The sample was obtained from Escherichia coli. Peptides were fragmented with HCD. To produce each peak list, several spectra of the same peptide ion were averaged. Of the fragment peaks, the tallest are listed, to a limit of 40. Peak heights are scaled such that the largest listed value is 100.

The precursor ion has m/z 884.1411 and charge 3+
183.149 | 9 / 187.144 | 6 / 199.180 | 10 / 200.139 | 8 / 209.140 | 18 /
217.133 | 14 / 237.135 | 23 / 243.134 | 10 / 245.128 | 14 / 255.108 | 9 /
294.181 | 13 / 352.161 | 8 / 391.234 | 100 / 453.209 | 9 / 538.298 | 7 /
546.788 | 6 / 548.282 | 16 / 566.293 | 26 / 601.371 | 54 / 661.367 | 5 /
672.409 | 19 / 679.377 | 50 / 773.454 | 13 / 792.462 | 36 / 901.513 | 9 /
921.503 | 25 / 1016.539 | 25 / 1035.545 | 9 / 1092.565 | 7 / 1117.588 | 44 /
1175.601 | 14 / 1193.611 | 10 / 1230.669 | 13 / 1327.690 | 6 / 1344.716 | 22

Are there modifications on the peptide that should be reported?
Modifications to report: none.

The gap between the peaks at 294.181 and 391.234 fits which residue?
Between the peaks lies a gap of 97.053, matching proline (P), for which the residue mass is 97.053.

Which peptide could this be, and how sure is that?
HVDTILLENGTLNLTDQTAPLPFK (prob. 99%)

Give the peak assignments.
a2 209.140
PF-CO internal 217.133
b2 237.135
LE internal 243.134
PF internal 245.128
y2 294.181
b3 352.161
y3 391.234
b4 453.209
a5 538.298
b10²⁺ 546.788
b5-H2O 548.282
b5 566.293
y5 601.371
b6-H2O 661.367
y6 672.409
b6 679.377
y7 773.454
b7 792.462
y8 901.513
b8 921.503
y9 1016.539
b9 1035.545
b10 1092.565
y10 1117.588
b11-H2O 1175.601
b11 1193.611
y11 1230.669
y12-NH3 1327.690
y12 1344.716

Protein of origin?
AsmA family protein YicH (yicH, P31433), residues 97 to 120.

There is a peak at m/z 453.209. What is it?
m/z 453.209: b4, the first 4 residues (HVDT), charge 1+.